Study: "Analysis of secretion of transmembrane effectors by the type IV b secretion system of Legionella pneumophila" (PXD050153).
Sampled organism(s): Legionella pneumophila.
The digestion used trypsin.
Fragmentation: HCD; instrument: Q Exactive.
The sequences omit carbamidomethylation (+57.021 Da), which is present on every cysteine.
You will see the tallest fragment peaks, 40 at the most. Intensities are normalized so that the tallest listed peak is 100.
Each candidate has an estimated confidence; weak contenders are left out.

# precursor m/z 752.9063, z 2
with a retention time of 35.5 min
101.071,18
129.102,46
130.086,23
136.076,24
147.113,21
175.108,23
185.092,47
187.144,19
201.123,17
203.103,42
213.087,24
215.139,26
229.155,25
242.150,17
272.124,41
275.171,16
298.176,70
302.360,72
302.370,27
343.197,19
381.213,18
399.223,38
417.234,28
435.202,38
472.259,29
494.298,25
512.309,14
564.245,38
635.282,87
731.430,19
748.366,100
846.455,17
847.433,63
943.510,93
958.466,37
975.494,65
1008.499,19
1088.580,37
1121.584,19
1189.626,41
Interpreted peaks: y6 = 748.366; y5 = 635.282; b3-H2O = 298.176; y8 = 975.494; y7 = 847.433; b2-H2O = 185.092; y1-H2O = 129.102; b2 = 203.103; y10 = 1189.626; y4 = 564.245; y3 = 435.202; b4-H2O = 399.223; y8-NH3 = 958.466; y9 = 1088.580; b4 = 417.234; TL internal = 215.139; a2 = 175.108; y1-NH3 = 130.086; y1 = 147.113; TL-CO internal = 187.144; TLQ internal = 343.197; imm. Q = 101.071; LQ internal = 242.150; y2 = 275.171; b5-H2O = 512.309
Call: TTLTLQVIAECQK
Confidence: 99%
Other contenders: none close
Calculated monoisotopic mass: 1503.7967 Da
Mass error: +0.9 ppm
Share of listed intensity explained: 67%
Bond coverage: 11 of 12
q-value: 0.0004
Source protein: Protein RecA (recA, Q05358)
Protein positions: 73-85
Protein's organism: Legionella pneumophila
Precursor neutral mass: 1503.798 Da